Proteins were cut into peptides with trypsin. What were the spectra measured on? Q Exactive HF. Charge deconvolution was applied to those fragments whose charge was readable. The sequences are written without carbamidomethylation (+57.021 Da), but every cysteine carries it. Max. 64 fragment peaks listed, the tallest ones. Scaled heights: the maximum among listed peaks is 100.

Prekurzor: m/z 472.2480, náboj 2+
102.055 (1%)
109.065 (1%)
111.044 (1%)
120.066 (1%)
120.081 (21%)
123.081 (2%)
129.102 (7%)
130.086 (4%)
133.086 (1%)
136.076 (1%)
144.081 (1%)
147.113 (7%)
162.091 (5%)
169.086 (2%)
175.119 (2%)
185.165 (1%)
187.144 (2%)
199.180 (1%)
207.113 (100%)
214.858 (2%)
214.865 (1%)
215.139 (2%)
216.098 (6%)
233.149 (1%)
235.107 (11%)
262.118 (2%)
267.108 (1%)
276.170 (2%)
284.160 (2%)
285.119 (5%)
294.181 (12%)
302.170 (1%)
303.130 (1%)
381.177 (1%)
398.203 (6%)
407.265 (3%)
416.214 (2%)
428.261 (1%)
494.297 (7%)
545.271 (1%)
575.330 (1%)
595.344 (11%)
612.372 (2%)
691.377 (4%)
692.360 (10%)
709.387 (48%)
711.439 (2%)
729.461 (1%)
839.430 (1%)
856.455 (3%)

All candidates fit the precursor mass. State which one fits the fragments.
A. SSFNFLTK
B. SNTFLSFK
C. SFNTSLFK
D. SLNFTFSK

C (SFNTSLFK). The number of matched b and y ions is 2 for A, 5 for B, 8 for C and 2 for D.

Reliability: 99%
Annotated peaks:
  120.08 imm(F)
  129.10 y1-H2O
  130.09 y1-NH3
  147.11 y1
  207.11 a2
  216.10 int. NT
  235.11 b2
  262.12 int. FN
  276.17 y2-H2O
  284.16 int. TSL-H2O
  285.12 int. NTS-H2O
  294.18 y2
  302.17 int. TSL
  303.13 int. NTS
  407.27 y3
  416.21 int. NTSL
  494.30 y4
  595.34 y5
  691.38 y6-H2O
  692.36 y6-NH3
  709.39 y6
  839.43 y7-NH3
  856.46 y7